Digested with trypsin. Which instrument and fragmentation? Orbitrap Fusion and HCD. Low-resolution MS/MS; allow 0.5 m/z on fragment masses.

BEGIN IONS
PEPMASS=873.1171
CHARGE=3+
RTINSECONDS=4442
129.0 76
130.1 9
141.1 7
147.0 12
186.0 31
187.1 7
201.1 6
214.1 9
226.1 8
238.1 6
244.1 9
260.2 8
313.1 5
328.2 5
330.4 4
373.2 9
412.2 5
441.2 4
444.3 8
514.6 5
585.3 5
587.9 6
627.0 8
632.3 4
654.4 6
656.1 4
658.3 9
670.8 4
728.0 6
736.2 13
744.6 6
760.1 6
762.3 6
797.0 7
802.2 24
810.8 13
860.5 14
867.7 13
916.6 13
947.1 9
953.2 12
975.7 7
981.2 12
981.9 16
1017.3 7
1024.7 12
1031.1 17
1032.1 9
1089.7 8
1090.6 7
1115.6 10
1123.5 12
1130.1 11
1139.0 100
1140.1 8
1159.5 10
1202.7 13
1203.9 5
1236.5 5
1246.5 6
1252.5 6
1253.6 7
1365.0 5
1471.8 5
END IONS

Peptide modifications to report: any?
No.

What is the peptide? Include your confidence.
NVKPMVQEYFEHGDTGEVIALLK (confident)

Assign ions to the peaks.
y1-H2O = 129.0, y1 = 147.0, a2 = 186.0, b2 = 214.1, y2 = 260.2, y3 = 373.2, y4 = 444.3, y12++ = 627.0, y21+++ = 802.2, b17++ = 981.9, y18++ = 1024.7, b18++ = 1031.1, b9 = 1089.7, y11 = 1115.6, b20++ = 1123.5, y20-NH3++ or y20-H2O++ = 1130.1, y20++ = 1139.0, y21++ = 1202.7

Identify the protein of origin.
Programmed cell death protein 4 (MGC69154, A0A8J1LID9), residues 185 to 207 (not unique: other genes encoding it, 1).

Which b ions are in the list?
b2, b9, b17, b18 and b20.